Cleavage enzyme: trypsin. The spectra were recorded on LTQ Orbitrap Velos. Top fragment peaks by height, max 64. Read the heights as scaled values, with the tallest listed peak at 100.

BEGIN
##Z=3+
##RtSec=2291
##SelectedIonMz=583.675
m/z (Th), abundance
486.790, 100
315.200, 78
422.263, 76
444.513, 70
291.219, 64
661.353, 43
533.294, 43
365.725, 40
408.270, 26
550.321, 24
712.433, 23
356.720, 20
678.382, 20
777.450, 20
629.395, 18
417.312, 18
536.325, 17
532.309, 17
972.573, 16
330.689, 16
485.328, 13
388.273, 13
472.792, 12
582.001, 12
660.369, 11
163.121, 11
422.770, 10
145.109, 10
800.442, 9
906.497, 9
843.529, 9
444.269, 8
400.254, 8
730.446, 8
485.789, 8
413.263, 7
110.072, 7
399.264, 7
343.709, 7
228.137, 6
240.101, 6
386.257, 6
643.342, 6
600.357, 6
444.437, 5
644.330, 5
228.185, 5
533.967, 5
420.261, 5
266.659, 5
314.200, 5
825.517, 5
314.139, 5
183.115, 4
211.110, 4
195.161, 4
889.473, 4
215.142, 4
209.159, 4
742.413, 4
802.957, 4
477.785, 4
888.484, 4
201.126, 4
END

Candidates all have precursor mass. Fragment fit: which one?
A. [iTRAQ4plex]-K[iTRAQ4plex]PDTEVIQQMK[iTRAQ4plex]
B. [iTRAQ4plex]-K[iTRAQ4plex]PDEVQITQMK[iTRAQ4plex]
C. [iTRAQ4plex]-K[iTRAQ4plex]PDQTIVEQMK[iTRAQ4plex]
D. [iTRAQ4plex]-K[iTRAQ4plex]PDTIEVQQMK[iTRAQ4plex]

Candidate D.

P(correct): 99%
Fragment matches:
145.109  intact tag
209.159  b1²⁺
215.142  TI internal
228.137  VQ internal
291.219  y1
314.139  PDT internal
315.200  b3²⁺
356.720  b4-H2O²⁺
365.725  b4²⁺
413.263  b5-H2O²⁺
417.312  b1
422.263  y2
477.785  b6-H2O²⁺
486.790  b6²⁺
532.309  y3-H2O
533.294  y3-NH3
536.325  b7²⁺
550.321  y3
600.357  b8²⁺
629.395  b3
660.369  y4-H2O
661.353  y4-NH3
678.382  y4
712.433  b4-H2O
730.446  b4
777.450  y5
825.517  b5-H2O
843.529  b5
888.484  y6-H2O
889.473  y6-NH3
906.497  y6
972.573  b6